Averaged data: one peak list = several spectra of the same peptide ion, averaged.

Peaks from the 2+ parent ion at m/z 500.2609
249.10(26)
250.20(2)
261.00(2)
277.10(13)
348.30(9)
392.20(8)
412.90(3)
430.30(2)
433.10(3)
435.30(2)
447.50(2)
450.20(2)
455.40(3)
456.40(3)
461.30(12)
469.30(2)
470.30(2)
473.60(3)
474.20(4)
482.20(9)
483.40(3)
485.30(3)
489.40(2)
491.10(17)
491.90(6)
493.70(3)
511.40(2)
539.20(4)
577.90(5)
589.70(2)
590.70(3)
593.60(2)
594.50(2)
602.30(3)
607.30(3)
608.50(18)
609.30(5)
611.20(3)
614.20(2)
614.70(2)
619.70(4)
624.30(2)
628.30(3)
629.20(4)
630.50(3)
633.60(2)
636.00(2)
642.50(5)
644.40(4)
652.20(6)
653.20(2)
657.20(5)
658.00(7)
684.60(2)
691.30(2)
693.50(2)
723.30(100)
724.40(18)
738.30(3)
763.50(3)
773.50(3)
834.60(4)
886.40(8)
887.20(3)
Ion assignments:
ion	m/z
y3	348.30
y4	461.30
y5	608.50
y6	723.30
y7	886.40
b2	277.10
b3	392.20
b4	539.20
a2	249.10
precursor-H2O^2+	491.10
y6 iso1	724.40
Peptide candidates:
1. LYDFLSNK [almost certain]
Modified residues: none | Source protein: Ubiquitin carboxyl-terminal hydrolase 5 (ubp5, Q09879) | Residues the ladder does not order: S6-K8

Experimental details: The sample analysed here came from Schizosaccharomyces pombe. Peptide fragmentation: CID. The fragment scans are low resolution (about ±0.5 m/z).